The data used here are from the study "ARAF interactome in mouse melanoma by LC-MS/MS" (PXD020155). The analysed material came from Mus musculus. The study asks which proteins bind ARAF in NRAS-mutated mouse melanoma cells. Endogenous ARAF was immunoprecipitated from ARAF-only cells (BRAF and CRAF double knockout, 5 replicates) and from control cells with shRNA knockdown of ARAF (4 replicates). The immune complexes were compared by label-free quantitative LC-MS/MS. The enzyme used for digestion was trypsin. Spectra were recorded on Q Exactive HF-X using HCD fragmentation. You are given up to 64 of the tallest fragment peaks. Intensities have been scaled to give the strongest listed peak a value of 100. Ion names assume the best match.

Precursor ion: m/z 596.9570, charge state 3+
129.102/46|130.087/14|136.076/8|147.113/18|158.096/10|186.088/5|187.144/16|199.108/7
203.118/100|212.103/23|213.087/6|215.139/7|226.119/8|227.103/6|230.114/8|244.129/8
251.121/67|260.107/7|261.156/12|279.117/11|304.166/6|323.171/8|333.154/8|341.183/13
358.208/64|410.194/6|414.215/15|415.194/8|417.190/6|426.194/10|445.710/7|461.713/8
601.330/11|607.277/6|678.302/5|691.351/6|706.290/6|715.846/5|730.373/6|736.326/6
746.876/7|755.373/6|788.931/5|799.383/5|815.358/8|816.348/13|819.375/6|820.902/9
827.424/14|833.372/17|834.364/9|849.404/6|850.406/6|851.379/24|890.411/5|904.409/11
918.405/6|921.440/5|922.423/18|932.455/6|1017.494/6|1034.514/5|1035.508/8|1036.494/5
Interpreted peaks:
y1-H2O	129.102
y1-NH3	130.087
y1	147.113
int(PN)	212.103
int(QT)	230.114
y2-NH3	244.129
a2	251.121
int(MQ)	260.107
y2	261.156
b2	279.117
y3-NH3	341.183
y3	358.208
y8-H2O²⁺	417.190
y8²⁺	426.194
y9²⁺	461.713
y6	601.330
y7-H2O	736.326
y14-H2O²⁺	746.876
y8-H2O	833.372
y8-NH3	834.364
b7-NH3	850.406
y8	851.379
y9-H2O	904.409
y9	922.423
y10-H2O	1017.494
y10	1035.508
Likeliest peptide: FMQTFVLAPEGSVPNK, carrying an aluminium ion in place of three protons (+23.958 Da) at an undetermined site (confidence 90%)
Source protein: Ras GTPase-activating protein-binding protein 2 (G3bp2, P97379); Location: 108-123; Organism: Mus musculus